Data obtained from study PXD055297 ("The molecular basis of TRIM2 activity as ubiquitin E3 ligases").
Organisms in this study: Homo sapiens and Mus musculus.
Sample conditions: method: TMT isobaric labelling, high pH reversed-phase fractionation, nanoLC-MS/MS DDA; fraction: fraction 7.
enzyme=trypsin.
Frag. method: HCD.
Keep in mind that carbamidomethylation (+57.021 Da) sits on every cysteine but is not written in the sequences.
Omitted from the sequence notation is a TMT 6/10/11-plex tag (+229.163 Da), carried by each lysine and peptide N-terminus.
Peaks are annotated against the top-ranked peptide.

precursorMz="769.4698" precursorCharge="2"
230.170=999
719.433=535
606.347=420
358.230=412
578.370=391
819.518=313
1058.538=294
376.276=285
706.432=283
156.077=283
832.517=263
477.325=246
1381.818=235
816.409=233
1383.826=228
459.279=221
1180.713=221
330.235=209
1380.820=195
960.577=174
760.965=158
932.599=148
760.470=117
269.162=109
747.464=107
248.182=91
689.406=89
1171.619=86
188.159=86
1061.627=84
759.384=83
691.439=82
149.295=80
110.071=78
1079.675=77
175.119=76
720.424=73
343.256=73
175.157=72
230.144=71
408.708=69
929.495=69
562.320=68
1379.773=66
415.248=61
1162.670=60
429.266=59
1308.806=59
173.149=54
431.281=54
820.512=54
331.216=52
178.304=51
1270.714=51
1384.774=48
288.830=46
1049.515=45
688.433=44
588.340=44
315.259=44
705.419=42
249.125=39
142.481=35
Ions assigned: whole tag (230.17); int. TF (249.13); a1 (330.24); b1 (358.23); y1 (376.28); a2 (431.28); b2 (459.28); y2 (477.33); y3 (578.37); b3-H2O (588.34); b3 (606.35); y4-NH3 (689.41); a4 (691.44); y4 (706.43); b4 (719.43); precursor-H2O 2+ (760.47); precursor-NH3 2+ (760.97); y5 (819.52); b5 (832.52); y6 (932.60); b6 (960.58); b7 (1061.63); y7 (1079.68); b8 (1162.67); y8 (1180.71)
Peptide candidates:
1) QTFLLQTTK - 99%
PTMs: only the fixed ones
Chemical formula: C65[13C]8H122N14[15N]2O19
Monoisotopic mass: 1536.9281 Da
Mass error: -2.0 ppm
Bonds covered: 8 of 8
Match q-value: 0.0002
Measured neutral mass: 1536.925 Da
Residues the ladder does not order: none